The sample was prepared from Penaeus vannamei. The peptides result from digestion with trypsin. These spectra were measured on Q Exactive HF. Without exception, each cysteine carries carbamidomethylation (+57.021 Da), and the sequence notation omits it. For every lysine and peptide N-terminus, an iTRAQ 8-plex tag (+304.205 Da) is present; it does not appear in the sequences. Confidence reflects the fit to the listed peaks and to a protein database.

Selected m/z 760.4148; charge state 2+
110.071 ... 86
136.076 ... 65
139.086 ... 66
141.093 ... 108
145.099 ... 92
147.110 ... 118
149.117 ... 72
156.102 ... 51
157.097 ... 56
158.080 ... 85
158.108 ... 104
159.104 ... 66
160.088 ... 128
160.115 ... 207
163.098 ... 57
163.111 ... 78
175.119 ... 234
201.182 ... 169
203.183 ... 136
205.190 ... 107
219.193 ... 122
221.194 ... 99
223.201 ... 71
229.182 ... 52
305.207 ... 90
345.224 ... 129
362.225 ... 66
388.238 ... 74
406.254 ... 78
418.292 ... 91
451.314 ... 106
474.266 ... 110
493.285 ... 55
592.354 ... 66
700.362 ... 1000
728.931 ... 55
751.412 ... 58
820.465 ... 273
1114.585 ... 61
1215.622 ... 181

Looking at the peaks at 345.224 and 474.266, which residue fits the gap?
Spacing 129.042 -> glutamate (E), residue mass 129.043.

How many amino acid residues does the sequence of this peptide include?
It has 11 residues.

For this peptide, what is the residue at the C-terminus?
Arginine, written R.

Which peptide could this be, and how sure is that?
TSVLDPEEGIR (99%)

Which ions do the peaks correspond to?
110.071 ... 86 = ?
136.076 ... 65 = ?
139.086 ... 66 = ?
141.093 ... 108 = ?
145.099 ... 92 = ?
147.110 ... 118 = ?
149.117 ... 72 = ?
156.102 ... 51 = ?
157.097 ... 56 = ?
158.080 ... 85 = ?
158.108 ... 104 = ?
159.104 ... 66 = ?
160.088 ... 128 = ?
160.115 ... 207 = ?
163.098 ... 57 = ?
163.111 ... 78 = ?
175.119 ... 234 = y1
201.182 ... 169 = ?
203.183 ... 136 = ?
205.190 ... 107 = ?
219.193 ... 122 = ?
221.194 ... 99 = ?
223.201 ... 71 = ?
229.182 ... 52 = ?
305.207 ... 90 = ?
345.224 ... 129 = y3
362.225 ... 66 = ?
388.238 ... 74 = ?
406.254 ... 78 = b1
418.292 ... 91 = ?
451.314 ... 106 = ?
474.266 ... 110 = y4
493.285 ... 55 = b2
592.354 ... 66 = b3
700.362 ... 1000 = y6
728.931 ... 55 = ?
751.412 ... 58 = p-H2O++
820.465 ... 273 = b5
1114.585 ... 61 = y10
1215.622 ... 181 = ?

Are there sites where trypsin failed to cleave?
Zero.

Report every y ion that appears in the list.
y1, y3, y4, y6 and y10.

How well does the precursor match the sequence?
The mass error is -3.0 ppm, as the calculated m/z is 760.4171.